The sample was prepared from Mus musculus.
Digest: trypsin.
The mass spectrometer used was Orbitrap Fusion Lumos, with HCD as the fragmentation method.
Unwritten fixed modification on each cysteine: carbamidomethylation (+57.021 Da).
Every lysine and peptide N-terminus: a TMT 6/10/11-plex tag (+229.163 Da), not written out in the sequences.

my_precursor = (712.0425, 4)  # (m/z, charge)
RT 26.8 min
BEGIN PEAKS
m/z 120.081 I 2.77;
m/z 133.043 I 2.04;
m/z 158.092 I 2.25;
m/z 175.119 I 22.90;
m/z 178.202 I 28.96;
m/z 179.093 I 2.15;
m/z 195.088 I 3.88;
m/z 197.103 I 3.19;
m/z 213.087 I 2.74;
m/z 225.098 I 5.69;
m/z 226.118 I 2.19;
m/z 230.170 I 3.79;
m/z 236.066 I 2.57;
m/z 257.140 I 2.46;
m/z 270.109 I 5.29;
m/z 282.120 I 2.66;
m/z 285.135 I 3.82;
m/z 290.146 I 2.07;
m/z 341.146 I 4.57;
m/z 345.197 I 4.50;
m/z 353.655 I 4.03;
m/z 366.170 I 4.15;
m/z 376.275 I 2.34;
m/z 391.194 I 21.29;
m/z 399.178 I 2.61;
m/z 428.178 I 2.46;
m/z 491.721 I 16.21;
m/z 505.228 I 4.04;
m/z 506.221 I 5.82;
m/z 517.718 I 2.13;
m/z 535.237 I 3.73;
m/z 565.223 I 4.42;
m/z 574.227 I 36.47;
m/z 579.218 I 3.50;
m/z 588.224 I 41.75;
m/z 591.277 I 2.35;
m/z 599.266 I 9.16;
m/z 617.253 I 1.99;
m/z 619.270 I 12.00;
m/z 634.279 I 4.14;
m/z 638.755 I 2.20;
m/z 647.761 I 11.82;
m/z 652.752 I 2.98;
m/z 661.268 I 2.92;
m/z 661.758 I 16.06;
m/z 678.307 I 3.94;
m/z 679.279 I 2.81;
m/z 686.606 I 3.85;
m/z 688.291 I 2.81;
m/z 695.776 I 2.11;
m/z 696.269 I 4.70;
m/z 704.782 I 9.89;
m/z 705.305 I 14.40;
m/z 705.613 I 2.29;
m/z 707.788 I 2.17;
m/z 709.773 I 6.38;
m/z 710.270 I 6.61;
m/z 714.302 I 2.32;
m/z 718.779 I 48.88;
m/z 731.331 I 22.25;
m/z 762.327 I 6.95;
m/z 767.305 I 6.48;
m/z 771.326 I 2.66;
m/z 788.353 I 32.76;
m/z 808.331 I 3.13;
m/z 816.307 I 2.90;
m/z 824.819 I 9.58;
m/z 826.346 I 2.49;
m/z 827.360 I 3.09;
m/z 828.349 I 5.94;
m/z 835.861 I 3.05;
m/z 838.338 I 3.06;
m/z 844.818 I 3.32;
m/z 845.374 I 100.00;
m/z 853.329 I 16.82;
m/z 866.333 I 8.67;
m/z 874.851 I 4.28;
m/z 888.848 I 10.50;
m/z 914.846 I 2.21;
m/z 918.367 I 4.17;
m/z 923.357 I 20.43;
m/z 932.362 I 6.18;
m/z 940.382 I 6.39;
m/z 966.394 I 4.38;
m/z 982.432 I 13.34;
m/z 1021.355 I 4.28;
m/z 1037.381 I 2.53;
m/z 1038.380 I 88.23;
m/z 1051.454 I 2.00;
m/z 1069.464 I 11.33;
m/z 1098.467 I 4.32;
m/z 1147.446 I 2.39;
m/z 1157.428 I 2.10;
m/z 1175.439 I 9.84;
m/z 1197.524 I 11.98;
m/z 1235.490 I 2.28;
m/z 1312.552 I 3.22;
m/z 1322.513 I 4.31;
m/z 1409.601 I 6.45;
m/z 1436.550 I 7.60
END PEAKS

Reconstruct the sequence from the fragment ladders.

Charge 4+ and m/z 712.0425 put the neutral mass of the precursor at 2844.141 Da.

The y ions, taken from the C-terminus, build up from water plus a proton (19.018):
y1 175.119: +156.101 = R
y2 290.146: +115.027 = D
y3 391.194: +101.048 = T
y4 506.221: +115.027 = D
y5 634.279: +128.058 = Q
y6 731.331: +97.052 = P
y7 788.353: +57.022 = G
y8 845.374: +57.021 = G
y9 982.432: +137.058 = H
y10 1069.464: +87.032 = S
y? 1197.524: +128.060 = possibly Q, or A + G (order not shown)
y? 1312.552: +115.028 = D
y? 1409.601: +97.049 = P
What remains between the final y ion and the whole peptide (MH+)? 1435.55 = a gap that this step does not resolve

From the N-terminus, the b series, with one proton (1.007) as its origin:
b1 345.197: +344.190 = D with the terminal +229.16
b2 505.228: +160.031 = C(+57.02)
b3 619.270: +114.042 = N
b5 866.333: +247.063 = possibly C(+57.02) + S (order not shown)
b6 923.357: +57.024 = G
b7 1038.380: +115.023 = D
b8 1175.439: +137.059 = H
b9 1322.513: +147.074 = F
b10 1436.550: +114.037 = N

So far the sequence reads DCN<247.063>GDHFNPD<128.060>SHGGPQDTDR, with masses in place of the unread parts.

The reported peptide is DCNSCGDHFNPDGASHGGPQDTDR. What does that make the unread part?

Gap 247.063 -> SC[+57.0215] (247.063)
Gap 128.060 -> GA (128.059)
Its calculated mass is 2844.142 Da, and the precursor gives 2844.141.

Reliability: very strong
Labelled peaks: y(1)+ at 175.12; y(2)+ at 290.15; y(3)+ at 391.19; y(4)+ at 506.22; y(5)+ at 634.28; y(6)+ at 731.33; y(6)++ at 366.17; y(7)+ at 788.35; y(8)+ at 845.37; y(9)+ at 982.43; y(9)++ at 491.72; y(10)+ at 1069.46; y(10)++ at 535.24; y(12)+ at 1197.52; y(12)++ at 599.27; y(13)+ at 1312.55; y(14)+ at 1409.60; y(14)++ at 705.31; y(15)++ at 762.33; y(16)++ at 835.86; b(1)+ at 345.20; b(2)+ at 505.23; b(3)+ at 619.27; b(5)+ at 866.33; b(6)+ at 923.36; b(7)+ at 1038.38; b(8)+ at 1175.44; b(8)++ at 588.22; b(9)+ at 1322.51; b(9)++ at 661.76; b(10)+ at 1436.55; b(10)++ at 718.78; b(11)++ at 767.31; b(12)++ at 824.82; b(13)++ at 853.33; b(14)++ at 888.85; b(15)++ at 932.36; b(17)+++ at 686.61; b(18)+++ at 705.61; y(1)-NH3+ at 158.09; y(5)-NH3+ at 617.25; y(6)-NH3+ at 714.30; y(7)-NH3+ at 771.33; y(8)-H2O+ at 827.36; y(8)-NH3+ at 828.35; y(10)-H2O+ at 1051.45; b(4)-H2O+ at 688.29; b(7)-NH3+ at 1021.36; b(8)-H2O+ at 1157.43; b(8)-H2O++ at 579.22; b(9)-H2O++ at 652.75; b(10)-H2O++ at 709.77; b(10)-NH3++ at 710.27; b(12)-NH3++ at 816.31; b(13)-NH3++ at 844.82; a(3)+ at 591.28; a(5)+ at 838.34; a(8)+ at 1147.45; prec-NH3++++ at 707.79; int(HG) at 195.09; int(SH-CO) at 197.10; int(PD) at 213.09; int(SH) at 225.10; int(PQ) at 226.12; int(HF-CO) at 257.14; int(PDG) at 270.11; int(SHG) at 282.12; int(HF) at 285.14; int(PQD) at 341.15; int(HFN) at 399.18; int(PDGAS) at 428.18; imm(F) at 120.08; imm(C(cam)) at 133.04; cleaved tag at 230.17